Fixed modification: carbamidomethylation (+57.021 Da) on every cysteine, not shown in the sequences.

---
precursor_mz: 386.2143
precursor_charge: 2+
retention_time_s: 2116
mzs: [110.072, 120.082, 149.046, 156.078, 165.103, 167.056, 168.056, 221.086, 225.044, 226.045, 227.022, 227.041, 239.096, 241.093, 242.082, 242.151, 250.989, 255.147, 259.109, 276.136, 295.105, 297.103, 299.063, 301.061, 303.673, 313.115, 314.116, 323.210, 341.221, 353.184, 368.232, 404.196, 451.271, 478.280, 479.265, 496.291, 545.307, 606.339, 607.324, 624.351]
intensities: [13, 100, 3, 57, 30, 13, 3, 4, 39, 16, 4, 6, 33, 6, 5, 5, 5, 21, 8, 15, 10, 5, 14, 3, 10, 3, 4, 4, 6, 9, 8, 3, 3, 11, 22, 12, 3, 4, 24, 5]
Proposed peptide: FQQLVH
Confidence: almost certain, 99%
PTMs: none
Cleavages seen: 5 of 5
Neutral mass: 770.414 Da
Stretches of unproven order: none
Fragment assignments: y1 (156.078) | y2 (255.147) | y3 (368.232) | y4 (496.291) | y5 (624.351) | b2 (276.136) | b3 (404.196) | y4-H2O (478.280) | y4-NH3 (479.265) | y5-NH3 (607.324) | b2-NH3 (259.109) | internal-QL (242.151) | internal-QLV (341.221) | imm H (110.072) | imm F (120.082)

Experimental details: Material from Homo sapiens was analysed. Ions fragmented via HCD.